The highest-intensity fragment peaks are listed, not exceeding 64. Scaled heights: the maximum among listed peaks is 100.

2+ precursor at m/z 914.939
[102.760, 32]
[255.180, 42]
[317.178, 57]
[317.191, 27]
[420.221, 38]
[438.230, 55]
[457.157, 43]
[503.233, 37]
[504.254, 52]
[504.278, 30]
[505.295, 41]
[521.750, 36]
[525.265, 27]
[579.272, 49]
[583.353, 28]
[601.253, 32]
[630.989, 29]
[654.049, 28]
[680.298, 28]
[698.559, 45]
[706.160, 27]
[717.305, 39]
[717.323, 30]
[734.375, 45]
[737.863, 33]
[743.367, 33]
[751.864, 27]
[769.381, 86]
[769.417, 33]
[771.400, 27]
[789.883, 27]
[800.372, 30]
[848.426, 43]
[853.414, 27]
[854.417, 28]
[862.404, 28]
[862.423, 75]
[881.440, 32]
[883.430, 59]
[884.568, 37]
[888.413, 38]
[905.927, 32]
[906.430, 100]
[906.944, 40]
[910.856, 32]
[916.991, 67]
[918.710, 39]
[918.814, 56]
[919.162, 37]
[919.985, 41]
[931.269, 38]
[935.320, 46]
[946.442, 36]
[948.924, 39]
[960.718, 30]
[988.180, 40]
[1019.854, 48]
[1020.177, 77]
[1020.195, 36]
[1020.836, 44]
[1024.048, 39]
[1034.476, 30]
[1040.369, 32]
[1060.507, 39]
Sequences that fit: {"TKSADNSLENPFSKGFS": "99%"}
Modified residues: none | Monoisotopic mass: 1827.8639 Da | Backbone bonds with an ion: 8 of 16 | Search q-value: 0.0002 | Species: Mus musculus | Neutral mass: 1827.863 Da | Order not shown by the fragments: T1-K2, A4-E9, K14-F16
Annotation:
[102.760, 32] [unknown]
[255.180, 42] [unknown]
[317.178, 57] [b3]
[317.191, 27] [unknown]
[420.221, 38] [y4-H2O]
[438.230, 55] [y4]
[457.157, 43] [unknown]
[503.233, 37] [unknown]
[504.254, 52] [unknown]
[504.278, 30] [unknown]
[505.295, 41] [unknown]
[521.750, 36] [b10-H2O++]
[525.265, 27] [y5]
[579.272, 49] [b11++]
[583.353, 28] [unknown]
[601.253, 32] [unknown]
[630.989, 29] [unknown]
[654.049, 28] [unknown]
[680.298, 28] [unknown]
[698.559, 45] [unknown]
[706.160, 27] [unknown]
[717.305, 39] [unknown]
[717.323, 30] [unknown]
[734.375, 45] [unknown]
[737.863, 33] [unknown]
[743.367, 33] [unknown]
[751.864, 27] [b14-NH3++]
[769.381, 86] [y7]
[769.417, 33] [unknown]
[771.400, 27] [unknown]
[789.883, 27] [unknown]
[800.372, 30] [y15++]
[848.426, 43] [unknown]
[853.414, 27] [b16-H2O++]
[854.417, 28] [unknown]
[862.404, 28] [unknown]
[862.423, 75] [b16++]
[881.440, 32] [unknown]
[883.430, 59] [y8]
[884.568, 37] [unknown]
[888.413, 38] [unknown]
[905.927, 32] [prec-H2O++]
[906.430, 100] [prec-NH3++]
[906.944, 40] [unknown]
[910.856, 32] [unknown]
[916.991, 67] [unknown]
[918.710, 39] [unknown]
[918.814, 56] [unknown]
[919.162, 37] [unknown]
[919.985, 41] [unknown]
[931.269, 38] [unknown]
[935.320, 46] [unknown]
[946.442, 36] [b9]
[948.924, 39] [unknown]
[960.718, 30] [unknown]
[988.180, 40] [unknown]
[1019.854, 48] [unknown]
[1020.177, 77] [unknown]
[1020.195, 36] [unknown]
[1020.836, 44] [unknown]
[1024.048, 39] [unknown]
[1034.476, 30] [unknown]
[1040.369, 32] [unknown]
[1060.507, 39] [b10]

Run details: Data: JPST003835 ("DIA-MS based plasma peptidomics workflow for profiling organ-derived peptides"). Taxon: Mus musculus. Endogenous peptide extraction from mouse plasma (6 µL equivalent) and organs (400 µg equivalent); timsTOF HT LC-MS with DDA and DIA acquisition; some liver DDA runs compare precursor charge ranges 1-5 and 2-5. Recorded for this sample: material: kidney; extract: endogenous peptide extract. Measurement was carried out with no protease digestion. Instrument used: timsTOF HT.